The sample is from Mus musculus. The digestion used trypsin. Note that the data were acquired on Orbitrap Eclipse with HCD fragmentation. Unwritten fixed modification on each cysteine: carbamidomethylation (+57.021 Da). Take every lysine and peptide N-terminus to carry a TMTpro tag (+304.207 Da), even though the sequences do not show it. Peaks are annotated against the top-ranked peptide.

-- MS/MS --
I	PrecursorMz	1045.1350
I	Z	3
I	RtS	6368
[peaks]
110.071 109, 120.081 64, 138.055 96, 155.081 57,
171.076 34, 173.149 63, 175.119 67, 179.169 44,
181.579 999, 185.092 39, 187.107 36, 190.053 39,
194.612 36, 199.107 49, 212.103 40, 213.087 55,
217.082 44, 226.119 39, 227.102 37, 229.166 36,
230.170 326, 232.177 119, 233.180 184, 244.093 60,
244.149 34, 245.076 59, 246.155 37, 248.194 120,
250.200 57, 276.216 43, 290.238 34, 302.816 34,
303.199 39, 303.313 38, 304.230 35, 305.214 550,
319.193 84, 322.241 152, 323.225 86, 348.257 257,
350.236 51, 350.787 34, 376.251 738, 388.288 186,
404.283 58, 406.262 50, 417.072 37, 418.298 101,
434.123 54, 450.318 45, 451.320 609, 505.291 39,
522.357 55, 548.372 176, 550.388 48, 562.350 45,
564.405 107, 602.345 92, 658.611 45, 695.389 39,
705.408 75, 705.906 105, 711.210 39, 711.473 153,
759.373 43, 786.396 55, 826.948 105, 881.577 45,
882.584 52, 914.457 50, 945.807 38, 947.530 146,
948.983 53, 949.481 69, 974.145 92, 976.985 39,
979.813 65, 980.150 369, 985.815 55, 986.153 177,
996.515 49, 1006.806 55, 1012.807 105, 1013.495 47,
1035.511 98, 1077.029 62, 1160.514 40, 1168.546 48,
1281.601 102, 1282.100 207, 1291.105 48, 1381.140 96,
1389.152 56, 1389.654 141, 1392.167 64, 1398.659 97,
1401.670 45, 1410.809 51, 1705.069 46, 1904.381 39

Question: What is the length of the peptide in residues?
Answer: 21 amino acid residues.

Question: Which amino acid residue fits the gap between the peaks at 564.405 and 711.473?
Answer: It works out to 147.068, which fits phenylalanine (F) (residue mass 147.068).

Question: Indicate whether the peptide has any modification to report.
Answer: Yes - phosphorylation on S4 and phosphorylation on T6.

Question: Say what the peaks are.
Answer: 120.081 immonium F, 305.214 whole tag, 348.257 a1, 376.251 b1, 451.320 y1, 564.405 y2, 602.345 b3, 705.408 y9++, 705.906 y9++ isotope, 711.473 y3, 786.396 b5-H3PO4, 826.948 y11++, 881.577 y5, 948.983 y13++, 949.481 y13++ isotope

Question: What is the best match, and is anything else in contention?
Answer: APES(ph)DT(ph)GDEDQDQERDAVFLK (almost certain)

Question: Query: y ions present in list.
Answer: y1, y2, y3, y5, y9, y11 and y13.

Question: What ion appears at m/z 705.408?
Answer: It is y9++ at m/z 705.408: the last 9 residues (QERDAVFLK), charge 2+.

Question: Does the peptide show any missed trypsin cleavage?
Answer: missed=1; after R15.

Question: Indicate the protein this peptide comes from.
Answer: Erythrocyte membrane protein band 4.1 like 1 (Epb41l1, E9PV14), residues 1252 to 1272.